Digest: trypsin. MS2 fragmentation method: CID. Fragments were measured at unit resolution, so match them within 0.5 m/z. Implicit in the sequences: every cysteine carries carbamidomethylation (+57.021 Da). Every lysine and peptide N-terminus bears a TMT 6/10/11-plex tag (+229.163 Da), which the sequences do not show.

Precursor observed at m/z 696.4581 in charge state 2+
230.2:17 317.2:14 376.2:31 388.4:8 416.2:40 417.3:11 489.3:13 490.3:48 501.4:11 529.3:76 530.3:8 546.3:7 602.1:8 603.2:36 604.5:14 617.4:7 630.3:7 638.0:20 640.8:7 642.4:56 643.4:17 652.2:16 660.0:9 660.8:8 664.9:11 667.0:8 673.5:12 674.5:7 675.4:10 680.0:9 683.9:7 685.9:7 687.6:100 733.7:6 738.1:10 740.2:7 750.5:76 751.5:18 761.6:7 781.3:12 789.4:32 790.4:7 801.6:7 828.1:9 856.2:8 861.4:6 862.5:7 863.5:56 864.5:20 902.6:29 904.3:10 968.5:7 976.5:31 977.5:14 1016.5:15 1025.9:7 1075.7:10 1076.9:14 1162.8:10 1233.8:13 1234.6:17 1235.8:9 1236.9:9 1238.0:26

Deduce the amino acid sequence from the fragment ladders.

Precursor m/z 696.4581 at 2+ works out to 1390.902 Da neutral mass.

The y ions, taken from the C-terminus, build up from water plus a proton (19.018):
y1 376.2: +357.2 = K(+229.16)
y2 490.3: +114.1 = N
y3 603.2: +112.9 = L/I
y4 750.5: +147.3 = F
y5 863.5: +113.0 = L/I
y6 976.5: +113.0 = L/I
y7 1075.7: +99.2 = V
The whole peptide (MH+) lies 316.2 above the last y ion, matching S with the terminal +229.16

b fragments, read from the N-terminus, starting with one proton (1.007):
b1 317.2: +316.2 = S with the terminal +229.16
b2 416.2: +99.0 = V
b3 529.3: +113.1 = L/I
b4 642.4: +113.1 = L/I
b5 789.4: +147.0 = F
b6 902.6: +113.2 = L/I
b7 1016.5: +113.9 = N
Last b ion to MH+ minus water: 357.4 = K(+229.16)

Match = SVILFLNK, mass (calc.) = 1390.895 Da. Note that the steps do not separate L from I.

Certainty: 99%
Identified fragments: 317.2 is b1, 376.2 is y1, 388.4 is a2, 416.2 is b2, 417.3 is b2 iso1, 489.3 is y6(2+), 490.3 is y2, 501.4 is a3, 529.3 is b3, 530.3 is b3 iso1, 603.2 is y3, 642.4 is b4, 643.4 is b4 iso1, 687.6 is prec-H2O(2+), 750.5 is y4, 751.5 is y4 iso1, 789.4 is b5, 790.4 is b5 iso1, 863.5 is y5, 864.5 is y5 iso1, 902.6 is b6, 976.5 is y6, 977.5 is y6 iso1, 1016.5 is b7, 1075.7 is y7